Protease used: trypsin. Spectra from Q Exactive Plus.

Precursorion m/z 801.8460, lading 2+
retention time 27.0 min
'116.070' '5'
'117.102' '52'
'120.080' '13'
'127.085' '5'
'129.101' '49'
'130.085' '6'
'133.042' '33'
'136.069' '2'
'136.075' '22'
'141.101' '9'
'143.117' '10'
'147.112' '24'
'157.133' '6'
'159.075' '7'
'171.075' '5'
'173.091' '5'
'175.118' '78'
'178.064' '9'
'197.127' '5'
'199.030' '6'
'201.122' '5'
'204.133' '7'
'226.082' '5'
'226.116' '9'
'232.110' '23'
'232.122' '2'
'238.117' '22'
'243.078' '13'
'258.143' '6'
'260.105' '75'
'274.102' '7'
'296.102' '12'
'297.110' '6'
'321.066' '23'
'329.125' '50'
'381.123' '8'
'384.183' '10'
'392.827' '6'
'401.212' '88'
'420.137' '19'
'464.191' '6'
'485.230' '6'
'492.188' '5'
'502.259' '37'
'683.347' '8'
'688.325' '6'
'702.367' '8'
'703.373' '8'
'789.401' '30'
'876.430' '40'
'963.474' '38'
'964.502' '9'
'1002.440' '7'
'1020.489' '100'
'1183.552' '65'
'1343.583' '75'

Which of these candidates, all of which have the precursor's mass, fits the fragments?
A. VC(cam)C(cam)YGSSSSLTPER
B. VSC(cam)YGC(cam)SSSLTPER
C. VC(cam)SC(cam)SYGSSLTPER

It's A: VC(cam)C(cam)YGSSSSLTPER.

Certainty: near certain
Interpreted peaks:
- 175.118: y1 +R
- 401.212: y3 +PE
- 502.259: y4 +T
- 702.367: y6 +SL
- 789.401: y7 +S
- 876.430: y8 +S
- 963.474: y9 +S
- 1020.489: y10 +G
- 1183.552: y11 +Y
- 1343.583: y12 +C(cam)
- 260.105: b2 +VC(cam)
- 420.137: b3 +C(cam)
- 384.183: y3-NH3
- 485.230: y4-NH3
- 232.110: a2
- 201.122: internal SL
- 321.066: internal C(cam)C(cam)
- 381.123: internal C(cam)YG
- 133.042: Imm-C(cam)
- 136.075: Imm-Y